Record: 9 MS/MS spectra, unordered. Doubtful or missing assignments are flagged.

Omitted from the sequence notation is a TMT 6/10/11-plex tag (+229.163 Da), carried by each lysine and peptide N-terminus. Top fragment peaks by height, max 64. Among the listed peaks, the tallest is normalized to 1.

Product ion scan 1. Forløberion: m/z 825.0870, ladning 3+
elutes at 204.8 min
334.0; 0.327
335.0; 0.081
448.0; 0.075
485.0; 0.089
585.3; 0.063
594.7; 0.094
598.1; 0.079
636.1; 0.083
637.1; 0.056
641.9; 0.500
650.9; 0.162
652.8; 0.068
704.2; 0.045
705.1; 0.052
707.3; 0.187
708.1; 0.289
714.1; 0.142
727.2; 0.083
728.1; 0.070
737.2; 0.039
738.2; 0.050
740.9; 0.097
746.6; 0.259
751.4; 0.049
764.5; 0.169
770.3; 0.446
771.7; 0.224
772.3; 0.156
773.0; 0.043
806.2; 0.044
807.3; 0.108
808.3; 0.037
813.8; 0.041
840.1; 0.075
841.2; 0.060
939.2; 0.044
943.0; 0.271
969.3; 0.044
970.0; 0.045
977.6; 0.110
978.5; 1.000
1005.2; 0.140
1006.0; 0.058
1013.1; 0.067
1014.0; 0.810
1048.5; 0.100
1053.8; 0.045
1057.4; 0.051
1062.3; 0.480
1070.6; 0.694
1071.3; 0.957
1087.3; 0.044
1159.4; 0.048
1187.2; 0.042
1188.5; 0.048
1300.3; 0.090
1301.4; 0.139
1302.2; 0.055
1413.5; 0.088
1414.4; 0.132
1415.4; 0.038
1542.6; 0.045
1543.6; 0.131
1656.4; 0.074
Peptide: ATYATSDFTLLELNNAANPAF [90%]
Modifications: only the fixed ones
Error: +0.7 ppm
Cleavages seen: 9 of 20
Peptide ends: one end was not made by the enzyme
What each peak is:
mz,ion
978.5,b(16)(2+)
1014.0,b(17)(2+)
1070.6,b(18)(2+)
641.9,b(10)-18(2+)
334.0,y(3)
771.7,b(12)(2+)
707.3,b(11)(2+)
650.9,b(10)(2+)
636.1,b(4)
448.0,y(4)
1542.6,b(12)
704.2,y(7)
737.2,b(5)

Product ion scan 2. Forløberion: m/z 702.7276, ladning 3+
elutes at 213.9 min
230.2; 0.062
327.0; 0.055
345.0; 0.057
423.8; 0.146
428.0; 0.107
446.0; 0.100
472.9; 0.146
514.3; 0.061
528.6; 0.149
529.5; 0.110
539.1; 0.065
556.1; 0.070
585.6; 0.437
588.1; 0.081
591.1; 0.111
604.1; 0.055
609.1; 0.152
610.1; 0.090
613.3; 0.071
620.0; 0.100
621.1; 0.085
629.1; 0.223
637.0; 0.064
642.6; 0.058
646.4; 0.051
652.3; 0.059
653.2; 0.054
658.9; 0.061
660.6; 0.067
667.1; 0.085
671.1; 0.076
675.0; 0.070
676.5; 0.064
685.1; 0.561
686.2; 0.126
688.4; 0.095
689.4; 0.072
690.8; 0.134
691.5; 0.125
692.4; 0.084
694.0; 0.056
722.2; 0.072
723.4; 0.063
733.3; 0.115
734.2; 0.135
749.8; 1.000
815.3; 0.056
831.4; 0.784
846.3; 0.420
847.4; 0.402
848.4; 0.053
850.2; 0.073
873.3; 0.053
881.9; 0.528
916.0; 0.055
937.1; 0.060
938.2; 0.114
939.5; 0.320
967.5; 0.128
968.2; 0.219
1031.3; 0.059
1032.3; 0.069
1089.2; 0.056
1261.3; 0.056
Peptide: TAAFLLPILSQIYTDGPG [90%]
Modifications: only the fixed ones
Error: -0.1 ppm
Cleavages seen: 11 of 17
Peptide ends: one end was not made by the enzyme
What each peak is:
mz,ion
749.8,b(12)(2+)
831.4,b(13)(2+)
881.9,b(14)(2+)
585.6,b(9)(2+)
846.3,b(6)
939.5,b(15)(2+)
629.1,b(10)(2+)
609.1,y(6)
528.6,b(8)(2+)
423.8,b(6)(2+)
967.5,b(16)(2+)
733.3,b(5)
591.1,y(6)-18
428.0,y(5)-18
446.0,y(5)
620.0,b(10)-18(2+)
850.2,y(8)
722.2,y(7)
937.1,y(9)
345.0,y(4)
327.0,y(4)-18

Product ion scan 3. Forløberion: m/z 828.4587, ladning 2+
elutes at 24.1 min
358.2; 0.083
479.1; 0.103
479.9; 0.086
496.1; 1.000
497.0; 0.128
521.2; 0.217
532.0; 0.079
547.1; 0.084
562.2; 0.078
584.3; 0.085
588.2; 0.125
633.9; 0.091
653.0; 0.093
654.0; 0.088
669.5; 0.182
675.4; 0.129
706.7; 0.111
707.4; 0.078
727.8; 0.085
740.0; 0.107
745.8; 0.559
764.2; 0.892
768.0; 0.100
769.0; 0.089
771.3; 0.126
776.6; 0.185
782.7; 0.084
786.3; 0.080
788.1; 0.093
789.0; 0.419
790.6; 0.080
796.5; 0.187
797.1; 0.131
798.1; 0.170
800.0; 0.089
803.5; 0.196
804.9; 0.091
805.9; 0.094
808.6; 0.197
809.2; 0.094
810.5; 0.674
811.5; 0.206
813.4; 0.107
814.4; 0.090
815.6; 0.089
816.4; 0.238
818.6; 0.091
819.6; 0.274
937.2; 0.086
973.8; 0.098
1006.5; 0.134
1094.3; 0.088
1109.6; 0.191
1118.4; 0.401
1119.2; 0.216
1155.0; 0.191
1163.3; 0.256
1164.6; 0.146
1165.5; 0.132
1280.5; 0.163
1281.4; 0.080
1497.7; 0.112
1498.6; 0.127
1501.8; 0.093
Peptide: QETHQQLADK [85%]
Modifications: only the fixed ones
Error: -1.0 ppm
Cleavages seen: 6 of 9
What each peak is:
mz,ion
819.6,precursor-18(2+)
803.5,y(5)
1280.5,b(9)
675.4,y(4)
588.2,b(3)
358.2,b(1)
1281.4,b(9)+i
562.2,y(3)
707.4,b(4)-18

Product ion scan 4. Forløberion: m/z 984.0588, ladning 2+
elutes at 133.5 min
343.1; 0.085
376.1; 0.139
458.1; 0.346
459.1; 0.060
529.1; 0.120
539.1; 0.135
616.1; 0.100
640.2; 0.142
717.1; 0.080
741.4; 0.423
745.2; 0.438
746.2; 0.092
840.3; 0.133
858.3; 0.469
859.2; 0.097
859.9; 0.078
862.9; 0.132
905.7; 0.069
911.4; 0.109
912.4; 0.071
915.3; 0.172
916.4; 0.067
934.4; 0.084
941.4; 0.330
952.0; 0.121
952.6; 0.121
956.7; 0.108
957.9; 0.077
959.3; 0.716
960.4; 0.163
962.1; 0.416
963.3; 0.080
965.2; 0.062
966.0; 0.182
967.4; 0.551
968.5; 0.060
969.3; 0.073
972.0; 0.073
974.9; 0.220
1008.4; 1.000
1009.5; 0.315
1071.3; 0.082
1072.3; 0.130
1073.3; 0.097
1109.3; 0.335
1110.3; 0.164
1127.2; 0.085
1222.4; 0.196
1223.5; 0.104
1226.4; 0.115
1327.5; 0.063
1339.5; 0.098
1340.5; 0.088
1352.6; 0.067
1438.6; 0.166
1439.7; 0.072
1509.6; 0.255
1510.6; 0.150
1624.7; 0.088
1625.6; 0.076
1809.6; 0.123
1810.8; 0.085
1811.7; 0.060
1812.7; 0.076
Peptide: IDASELTPAVTTYK [99%]
Modifications: only the fixed ones
Error: +0.1 ppm
Cleavages seen: 12 of 13
Peptide ends: one end was not made by the enzyme
What each peak is:
mz,ion
1008.4,y(7)
959.3,b(7)
858.3,b(6)
745.2,b(5)
741.4,y(4)
458.1,b(2)
1109.3,y(8)
1009.5,y(7)+i
1509.6,y(12)
974.9,precursor-18(2+)
1222.4,y(9)
1438.6,y(11)
1110.3,y(8)+i
960.4,b(7)+i
1510.6,y(12)+i
640.2,y(3)
376.1,y(1)
539.1,y(2)
840.3,y(5) or b(6)-18
529.1,b(3)
1226.4,b(10)
911.4,y(6)
1223.5,y(9)+i
616.1,b(4)
859.2,b(6)+i
746.2,b(5)+i
1624.7,y(13)
343.1,b(1)
717.1,a(5)
1625.6,y(13)+i
1439.7,y(11)+i
912.4,y(6)+i
1327.5,b(11)
459.1,b(2)+i

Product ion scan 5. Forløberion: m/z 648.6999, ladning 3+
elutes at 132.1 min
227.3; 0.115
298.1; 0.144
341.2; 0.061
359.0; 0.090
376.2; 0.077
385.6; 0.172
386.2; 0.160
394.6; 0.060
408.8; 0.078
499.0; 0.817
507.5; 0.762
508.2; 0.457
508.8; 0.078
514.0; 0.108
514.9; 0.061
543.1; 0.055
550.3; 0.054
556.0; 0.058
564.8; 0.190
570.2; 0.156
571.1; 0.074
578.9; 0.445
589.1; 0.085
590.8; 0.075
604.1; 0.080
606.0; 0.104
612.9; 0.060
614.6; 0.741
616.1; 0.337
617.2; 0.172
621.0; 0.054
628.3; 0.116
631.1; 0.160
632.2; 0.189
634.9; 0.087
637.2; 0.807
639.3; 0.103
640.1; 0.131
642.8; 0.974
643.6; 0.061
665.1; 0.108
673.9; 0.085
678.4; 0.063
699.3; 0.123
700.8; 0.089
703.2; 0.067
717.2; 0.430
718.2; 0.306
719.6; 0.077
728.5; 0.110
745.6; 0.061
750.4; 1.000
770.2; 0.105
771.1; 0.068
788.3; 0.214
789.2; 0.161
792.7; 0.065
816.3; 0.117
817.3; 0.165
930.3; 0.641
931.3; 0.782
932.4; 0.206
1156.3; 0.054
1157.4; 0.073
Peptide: IFVGGLNPEATE[Dehydrated]EK [40%]; or IFVGGLNPEATEE[Dehydrated]K [40%]; or IFVGGLNPEAT[Dehydrated]EEK [5%]
What each peak is, taking the likeliest candidate:
mz,ion
642.8,precursor-18(3+)
507.5,y(7)(2+)
614.6,b(10)(2+)
930.3,b(7)
578.9,b(9)(2+)
717.2,y(4)
616.1,y(3)
788.3,y(5)
564.8,y(8)(2+)
617.2,y(3)+i
699.3,y(4)-18
816.3,b(6)
628.3,b(4)-18
514.0,b(8)(2+)
665.1,b(11)(2+)
359.0,y(4)(2+) or y(1)-17
589.1,b(3)
376.2,y(1)
703.2,b(5)
678.4,y(11)(2+)
394.6,y(5)(2+)
1156.3,b(9)

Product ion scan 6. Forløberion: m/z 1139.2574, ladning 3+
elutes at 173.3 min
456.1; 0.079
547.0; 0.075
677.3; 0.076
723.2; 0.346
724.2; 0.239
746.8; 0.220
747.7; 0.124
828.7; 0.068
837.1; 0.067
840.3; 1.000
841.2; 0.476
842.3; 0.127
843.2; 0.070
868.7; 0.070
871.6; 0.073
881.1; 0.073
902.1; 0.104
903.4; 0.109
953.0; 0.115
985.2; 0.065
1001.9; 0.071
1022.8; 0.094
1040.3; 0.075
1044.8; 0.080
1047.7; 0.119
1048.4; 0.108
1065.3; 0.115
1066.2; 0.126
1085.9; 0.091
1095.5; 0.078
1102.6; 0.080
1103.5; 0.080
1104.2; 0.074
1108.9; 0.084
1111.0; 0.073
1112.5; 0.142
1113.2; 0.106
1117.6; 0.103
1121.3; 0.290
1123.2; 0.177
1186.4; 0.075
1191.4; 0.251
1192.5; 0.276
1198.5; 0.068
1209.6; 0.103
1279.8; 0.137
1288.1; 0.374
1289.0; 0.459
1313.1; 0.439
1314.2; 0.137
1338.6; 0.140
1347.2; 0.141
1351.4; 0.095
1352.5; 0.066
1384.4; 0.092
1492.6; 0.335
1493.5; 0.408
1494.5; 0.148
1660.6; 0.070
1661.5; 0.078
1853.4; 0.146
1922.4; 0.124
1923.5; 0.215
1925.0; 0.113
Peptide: SETPPVPPPPPYLASYPGFPENGAPGPPISR isolated at M+1 [70%]; or SETPPVPPPPPYLASYPGFPEN[Deamidated]GAPGPPISR [15%]
What each peak is, taking the likeliest candidate:
mz,ion
840.3,b(6)
841.2,b(6)+i
1288.1,y(25)(2+)
723.2,y(7)
1492.6,y(15)
1191.4,y(12)
746.8,y(15)(2+)
1112.5,b(19)(2+)
1347.2,b(24)(2+)
1338.6,y(13)
953.0,b(16)-18(2+)
1103.5,b(19)-18(2+) or a(9)
547.0,b(3)
828.7,y(16)(2+)

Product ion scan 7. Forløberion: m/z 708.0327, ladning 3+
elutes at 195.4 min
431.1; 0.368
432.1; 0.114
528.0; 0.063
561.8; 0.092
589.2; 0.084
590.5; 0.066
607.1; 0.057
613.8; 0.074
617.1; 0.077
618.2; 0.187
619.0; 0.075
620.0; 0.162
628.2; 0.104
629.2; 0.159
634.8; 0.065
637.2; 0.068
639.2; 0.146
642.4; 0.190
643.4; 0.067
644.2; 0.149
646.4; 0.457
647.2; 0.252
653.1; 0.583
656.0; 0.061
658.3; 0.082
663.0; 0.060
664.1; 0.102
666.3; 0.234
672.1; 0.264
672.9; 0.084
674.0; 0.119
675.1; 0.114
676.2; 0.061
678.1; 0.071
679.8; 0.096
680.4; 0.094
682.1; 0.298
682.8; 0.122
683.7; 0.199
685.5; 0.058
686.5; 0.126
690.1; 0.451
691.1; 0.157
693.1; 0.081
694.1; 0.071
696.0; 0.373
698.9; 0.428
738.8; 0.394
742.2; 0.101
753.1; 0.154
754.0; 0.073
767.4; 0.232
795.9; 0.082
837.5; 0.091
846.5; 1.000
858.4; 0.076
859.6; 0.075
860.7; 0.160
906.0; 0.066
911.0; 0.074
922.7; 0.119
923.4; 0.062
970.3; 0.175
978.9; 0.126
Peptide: FGQAATMEGIGAIGGTPPAF [60%]
What each peak is:
mz,ion
846.5,b(16)(2+)
646.4,y(7)
738.8,b(13)(2+)
431.1,y(4)
767.4,b(14)(2+)
978.9,b(19)(2+)
432.1,y(4)+i
589.2,y(6)
795.9,b(15)(2+)

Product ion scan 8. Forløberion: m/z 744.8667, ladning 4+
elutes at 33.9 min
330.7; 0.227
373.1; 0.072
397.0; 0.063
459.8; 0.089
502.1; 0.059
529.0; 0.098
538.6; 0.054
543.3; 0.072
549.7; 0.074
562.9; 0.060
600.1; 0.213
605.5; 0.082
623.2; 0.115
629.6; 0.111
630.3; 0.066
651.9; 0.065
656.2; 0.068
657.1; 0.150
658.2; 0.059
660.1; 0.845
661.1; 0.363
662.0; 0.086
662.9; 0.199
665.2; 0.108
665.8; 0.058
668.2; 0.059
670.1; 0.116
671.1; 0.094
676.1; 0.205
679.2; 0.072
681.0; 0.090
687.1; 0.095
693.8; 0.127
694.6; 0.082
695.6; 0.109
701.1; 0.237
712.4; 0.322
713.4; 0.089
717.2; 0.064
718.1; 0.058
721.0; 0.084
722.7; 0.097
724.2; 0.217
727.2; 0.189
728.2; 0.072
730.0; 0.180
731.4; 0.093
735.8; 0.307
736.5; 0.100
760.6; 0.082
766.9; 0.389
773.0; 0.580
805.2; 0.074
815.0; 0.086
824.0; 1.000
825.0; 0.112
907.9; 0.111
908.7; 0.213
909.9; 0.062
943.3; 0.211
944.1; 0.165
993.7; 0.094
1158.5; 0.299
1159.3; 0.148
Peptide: KSEDGTPAEDGTPAATGGSQPPSM[Oxidation]GR isolated at M+1 [90%]
Modifications: oxidation on M24
Cleavages seen: 4 of 25
What each peak is:
mz,ion
824.0,b(12)(2+)
660.1,y(6)
661.1,y(6)+i
1158.5,b(20)(2+)
330.7,y(6)(2+)
907.9,b(14)(2+)
665.2,y(14)(2+)
459.8,b(4)(2+)

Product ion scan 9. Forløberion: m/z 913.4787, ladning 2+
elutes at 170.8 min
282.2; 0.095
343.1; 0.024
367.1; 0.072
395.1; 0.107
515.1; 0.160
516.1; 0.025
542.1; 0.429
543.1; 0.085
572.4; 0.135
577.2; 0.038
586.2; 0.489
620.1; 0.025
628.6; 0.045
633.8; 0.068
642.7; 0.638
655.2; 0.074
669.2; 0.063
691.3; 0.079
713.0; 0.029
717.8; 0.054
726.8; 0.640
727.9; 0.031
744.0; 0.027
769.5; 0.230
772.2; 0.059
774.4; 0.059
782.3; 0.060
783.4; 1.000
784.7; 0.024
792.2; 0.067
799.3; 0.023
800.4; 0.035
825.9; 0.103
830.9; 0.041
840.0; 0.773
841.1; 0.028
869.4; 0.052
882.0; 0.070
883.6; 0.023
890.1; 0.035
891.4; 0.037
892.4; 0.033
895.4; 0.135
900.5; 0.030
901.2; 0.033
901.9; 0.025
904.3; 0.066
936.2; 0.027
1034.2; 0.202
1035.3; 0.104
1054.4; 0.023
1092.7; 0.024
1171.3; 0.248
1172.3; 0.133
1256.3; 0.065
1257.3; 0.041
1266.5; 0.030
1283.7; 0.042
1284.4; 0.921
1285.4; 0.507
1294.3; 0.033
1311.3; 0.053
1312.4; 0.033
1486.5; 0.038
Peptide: IGDQEFDHLPALLE [99%]
Modifications: only the fixed ones
Error: -1.8 ppm
Cleavages seen: 9 of 13
Peptide ends: one end was not made by the enzyme
What each peak is:
mz,ion
783.4,b(12)(2+)
1284.4,b(9)
840.0,b(13)(2+)
726.8,b(11)(2+)
642.7,b(9)(2+)
1285.4,b(9)+i
586.2,b(8)(2+)
542.1,y(5)
1171.3,b(8)
1034.2,b(7)
515.1,b(3)
1172.3,b(8)+i
1035.3,b(7)+i
543.1,y(5)+i
655.2,y(6)
792.2,y(7)
904.3,precursor-18(2+)
772.2,b(5)
1311.3,y(11)
901.2,b(6)-18
1294.3,y(11)-17
1312.4,y(11)+i
1266.5,b(9)-18
516.1,b(3)+i
343.1,b(1)
1054.4,y(9)

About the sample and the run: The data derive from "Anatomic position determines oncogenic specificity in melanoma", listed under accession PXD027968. Organism: Homo sapiens. The study asks why CRKL amplification drives acral melanoma and identifies CRKL interaction partners by immunoprecipitation mass spectrometry. A melanoma cell line overexpressing V5-tagged CRKL was compared with one overexpressing untagged CRKL, with anti-V5 pull-downs in replicates combined into one TMT11-plex set. Cell lysis, anti-V5 immunoprecipitation on Protein G beads, on-bead trypsin/LysC digestion, TMT11-plex labelling, high-pH reversed-phase fractionation into 4 fractions; EASY-nLC 1200 with Orbitrap Fusion Lumos, MS3 SPS. Recorded for this sample: strain: WM3918; material: melanoma cells; genotype: CRKL overexpression; extract: anti-V5 immunoprecipitation; multiplexed groups: V5-tagged CRKL bait (6 replicates) and untagged CRKL control (5 replicates). Digestion protease: trypsin. For these measurements the instrument was Orbitrap Fusion Lumos and fragmentation was done by CID. Fragment m/z values are accurate only to about 0.5.